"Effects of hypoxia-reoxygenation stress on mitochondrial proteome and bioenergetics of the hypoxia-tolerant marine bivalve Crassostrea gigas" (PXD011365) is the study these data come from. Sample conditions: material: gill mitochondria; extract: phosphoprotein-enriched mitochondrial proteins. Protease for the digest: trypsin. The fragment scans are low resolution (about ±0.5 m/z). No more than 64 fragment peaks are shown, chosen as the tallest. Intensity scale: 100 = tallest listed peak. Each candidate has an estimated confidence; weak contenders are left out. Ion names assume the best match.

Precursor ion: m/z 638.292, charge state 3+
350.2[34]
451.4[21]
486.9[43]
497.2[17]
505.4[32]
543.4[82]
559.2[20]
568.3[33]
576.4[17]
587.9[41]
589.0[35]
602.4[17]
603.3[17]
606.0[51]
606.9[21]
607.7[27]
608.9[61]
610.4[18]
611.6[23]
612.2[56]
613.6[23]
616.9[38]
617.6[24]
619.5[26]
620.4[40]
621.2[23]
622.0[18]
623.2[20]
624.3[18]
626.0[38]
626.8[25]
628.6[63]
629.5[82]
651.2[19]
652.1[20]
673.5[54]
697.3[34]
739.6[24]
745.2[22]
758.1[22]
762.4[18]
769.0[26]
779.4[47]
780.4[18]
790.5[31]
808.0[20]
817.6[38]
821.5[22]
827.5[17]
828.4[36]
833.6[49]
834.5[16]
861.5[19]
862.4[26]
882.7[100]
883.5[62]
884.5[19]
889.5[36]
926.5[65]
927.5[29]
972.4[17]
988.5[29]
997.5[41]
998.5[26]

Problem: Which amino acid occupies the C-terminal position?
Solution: Residue: lysine (K).

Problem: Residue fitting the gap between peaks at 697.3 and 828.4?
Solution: The gap comes to 131.1. The residue that fits is methionine (M), residue mass 131.0.

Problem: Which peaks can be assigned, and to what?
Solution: 543.4 -> b9^2, 608.9 -> b10^2, 673.5 -> b11^2, 486.9 -> b8^2, 616.9 -> y10^2, 828.4 -> y7, 697.3 -> y6, 568.3 -> y5, 790.5 -> y13^2, 745.2 -> b13^2, 972.4 -> b8

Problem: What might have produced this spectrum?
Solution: HPVSMEQYLMEGSYNK
How sure: near certain, 99%
Next best: none found